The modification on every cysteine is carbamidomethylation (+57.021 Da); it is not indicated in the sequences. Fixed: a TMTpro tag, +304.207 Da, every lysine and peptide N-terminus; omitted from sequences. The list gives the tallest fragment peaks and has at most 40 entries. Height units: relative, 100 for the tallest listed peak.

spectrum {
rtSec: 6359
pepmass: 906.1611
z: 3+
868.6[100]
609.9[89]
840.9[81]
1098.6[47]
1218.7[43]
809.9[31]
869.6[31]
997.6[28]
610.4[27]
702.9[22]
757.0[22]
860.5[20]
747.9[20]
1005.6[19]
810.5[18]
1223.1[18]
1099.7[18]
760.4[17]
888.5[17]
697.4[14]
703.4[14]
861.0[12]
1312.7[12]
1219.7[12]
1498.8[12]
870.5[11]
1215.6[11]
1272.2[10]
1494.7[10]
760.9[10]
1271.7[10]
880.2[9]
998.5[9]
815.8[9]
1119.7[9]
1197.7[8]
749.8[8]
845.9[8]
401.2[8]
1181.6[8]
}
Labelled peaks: 401.2: y3+ +LIR, 868.6: y7+, 997.6: y8+ +E, 1098.6: y9+ +T, 1197.7: y10+ +V, 1312.7: y11+ +D, 1498.8: y12+ +W, 749.8: y12++, 1005.6: b7+, 1119.7: b8+ +N, 1218.7: b9+ +V, 609.9: b9++, 702.9: b10++ +W, 760.4: b11++ +D, 809.9: b12++ +V, 860.5: b13++ +T, 1215.6: b19++, 1272.2: b20++ +I, 888.5: b6-H2O+, 869.6: y7+ M+1, 998.5: y8+ M+1, 1099.7: y9+ M+1, 1219.7: b9+ M+1
Best match: VLAGM(+15.99)NVNVWDVTEPIQELIR
Confidence: 90%
Formula: C115[13C]7H199N29[15N]2O36S | Theoretical neutral mass: 2715.4590 Da | Precursor error: +0.9 ppm | Explained intensity: 66% | Cleavages seen: 11 of 20 | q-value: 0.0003 | Species: Streptomyces formicae

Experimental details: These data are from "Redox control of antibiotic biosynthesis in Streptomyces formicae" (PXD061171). organism=Streptomyces formicae. Sample conditions: material: whole-cell biomass; medium: SFM agar; time: 5 days growth. The sample was digested using trypsin. Precursors were fragmented using CID; instrument: Orbitrap Eclipse. Fragment m/z values are accurate only to about 0.5.